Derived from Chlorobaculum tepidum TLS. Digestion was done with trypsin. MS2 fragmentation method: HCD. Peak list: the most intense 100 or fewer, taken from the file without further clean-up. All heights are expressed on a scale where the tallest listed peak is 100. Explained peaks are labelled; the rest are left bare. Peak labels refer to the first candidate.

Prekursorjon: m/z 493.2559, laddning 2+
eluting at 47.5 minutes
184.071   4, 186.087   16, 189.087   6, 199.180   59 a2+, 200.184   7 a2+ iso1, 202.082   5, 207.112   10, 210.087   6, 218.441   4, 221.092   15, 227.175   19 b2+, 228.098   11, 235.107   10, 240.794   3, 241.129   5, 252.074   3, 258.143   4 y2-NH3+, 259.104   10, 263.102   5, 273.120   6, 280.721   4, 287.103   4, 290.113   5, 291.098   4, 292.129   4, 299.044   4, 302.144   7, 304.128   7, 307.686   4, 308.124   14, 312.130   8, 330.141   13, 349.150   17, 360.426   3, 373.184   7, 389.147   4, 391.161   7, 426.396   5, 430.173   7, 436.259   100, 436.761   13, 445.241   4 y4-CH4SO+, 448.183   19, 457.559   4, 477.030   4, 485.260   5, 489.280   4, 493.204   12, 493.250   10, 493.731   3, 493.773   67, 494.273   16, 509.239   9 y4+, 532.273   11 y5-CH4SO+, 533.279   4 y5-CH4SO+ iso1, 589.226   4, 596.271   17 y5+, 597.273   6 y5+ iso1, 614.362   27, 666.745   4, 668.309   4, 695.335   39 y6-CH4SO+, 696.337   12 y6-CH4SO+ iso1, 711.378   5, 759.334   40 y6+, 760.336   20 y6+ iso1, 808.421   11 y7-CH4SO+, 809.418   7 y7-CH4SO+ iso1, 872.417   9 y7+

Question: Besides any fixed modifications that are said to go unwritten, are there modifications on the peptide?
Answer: Yes. The peptide carries the following: oxidation on M6.

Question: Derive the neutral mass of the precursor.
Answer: Take the m/z, subtract 1.00728, multiply what remains by 2, and you get 984.497 Da.

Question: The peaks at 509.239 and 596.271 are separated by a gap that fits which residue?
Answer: The distance between the peaks is 87.032, which fits the residue mass of serine (S), 87.032.

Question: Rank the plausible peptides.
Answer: ILYSSM[+15.9949]QK
Probability correct: 0.99

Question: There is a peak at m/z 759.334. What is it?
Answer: m/z 759.334 is assigned as y6+, that is, the last 6 residues (YSSMQK), charge 1+.

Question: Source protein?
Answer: Protein TolB homolog (CT0636, Q8KEQ0), residues 348 to 355.